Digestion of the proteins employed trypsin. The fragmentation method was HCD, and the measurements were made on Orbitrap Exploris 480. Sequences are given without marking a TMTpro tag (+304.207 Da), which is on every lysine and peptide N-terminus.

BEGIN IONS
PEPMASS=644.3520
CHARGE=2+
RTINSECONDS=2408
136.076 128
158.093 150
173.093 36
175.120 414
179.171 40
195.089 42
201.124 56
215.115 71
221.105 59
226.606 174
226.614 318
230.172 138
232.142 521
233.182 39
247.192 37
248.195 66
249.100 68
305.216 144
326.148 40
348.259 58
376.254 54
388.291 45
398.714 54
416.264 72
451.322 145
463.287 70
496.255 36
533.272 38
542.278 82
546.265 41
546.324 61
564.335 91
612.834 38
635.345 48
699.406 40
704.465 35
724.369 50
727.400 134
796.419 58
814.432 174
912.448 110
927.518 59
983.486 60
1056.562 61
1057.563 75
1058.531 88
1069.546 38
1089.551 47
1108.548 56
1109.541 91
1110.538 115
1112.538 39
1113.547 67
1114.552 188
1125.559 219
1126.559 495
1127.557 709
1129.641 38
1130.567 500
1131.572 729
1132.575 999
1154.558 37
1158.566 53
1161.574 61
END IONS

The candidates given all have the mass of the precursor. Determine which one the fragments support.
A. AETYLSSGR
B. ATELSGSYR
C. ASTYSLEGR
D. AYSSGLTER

C, ASTYSLEGR. How many b and y ions does each candidate match? 5 for A, 3 for B, 11 for C and 3 for D.

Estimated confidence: almost certain
Explained peaks: 232.14 [y2], 175.12 [y1], 814.43 [b5], 158.09 [y1-17], 305.22 [cleaved tag], 727.40 [b4], 136.08 [Y immonium], 912.45 [y8], 564.34 [b3], 1057.56 [b7 M+1], 215.12 [y2-17], 463.29 [b2], 1056.56 [b7], 546.32 [b3-18], 927.52 [b6], 796.42 [b5-18], 348.26 [a1], 376.25 [b1], 724.37 [y6], 635.35 [precursor-18^2+], 699.41 [a4]